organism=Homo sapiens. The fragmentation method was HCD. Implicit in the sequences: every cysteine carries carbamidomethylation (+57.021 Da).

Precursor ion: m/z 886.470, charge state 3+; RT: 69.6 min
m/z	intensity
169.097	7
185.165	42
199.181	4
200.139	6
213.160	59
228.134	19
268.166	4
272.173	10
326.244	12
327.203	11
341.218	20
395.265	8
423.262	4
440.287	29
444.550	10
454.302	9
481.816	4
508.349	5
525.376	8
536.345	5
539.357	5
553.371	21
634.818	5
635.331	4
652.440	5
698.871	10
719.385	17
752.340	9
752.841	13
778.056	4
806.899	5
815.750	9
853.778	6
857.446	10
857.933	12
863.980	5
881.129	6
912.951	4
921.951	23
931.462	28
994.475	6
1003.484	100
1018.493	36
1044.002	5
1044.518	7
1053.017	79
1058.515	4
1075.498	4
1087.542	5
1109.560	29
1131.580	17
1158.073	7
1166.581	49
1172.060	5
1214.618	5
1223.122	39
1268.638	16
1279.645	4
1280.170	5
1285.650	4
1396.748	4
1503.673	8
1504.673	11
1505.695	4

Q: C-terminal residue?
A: Arginine, R.

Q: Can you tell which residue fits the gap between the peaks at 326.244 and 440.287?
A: Gap 114.043: asparagine (N), residue mass 114.043.

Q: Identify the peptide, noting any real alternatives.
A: VLLNLVYETTDKHLSPDGQYVPR (99%)

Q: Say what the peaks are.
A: a2 = 185.165, LN-CO internal = 200.139, b2 = 213.160, LN internal = 228.134, y2 = 272.173, b3 = 326.244, NLV internal = 327.203, LLN internal = 341.218, b4-NH3 = 423.262, b4 = 440.287, LLNL internal = 454.302, a5 = 525.376, b5-NH3 = 536.345, b5 = 553.371, y11^2+ = 634.818, b6 = 652.440, y12^2+ = 698.871, y6 = 719.385, y20^3+ = 778.056, y21^3+ = 815.750, b15^2+ = 863.980, y16-H2O^2+ = 912.951, y16^2+ = 921.951, y8 = 931.462, y17-H2O^2+ = 994.475, y17^2+ = 1003.484, y9 = 1018.493, y18^2+ = 1053.017, y19^2+ = 1109.560, y10 = 1131.580, y20-NH3^2+ = 1158.073, y20^2+ = 1166.581, y21-NH3^2+ = 1214.618, y21^2+ = 1223.122, y11 = 1268.638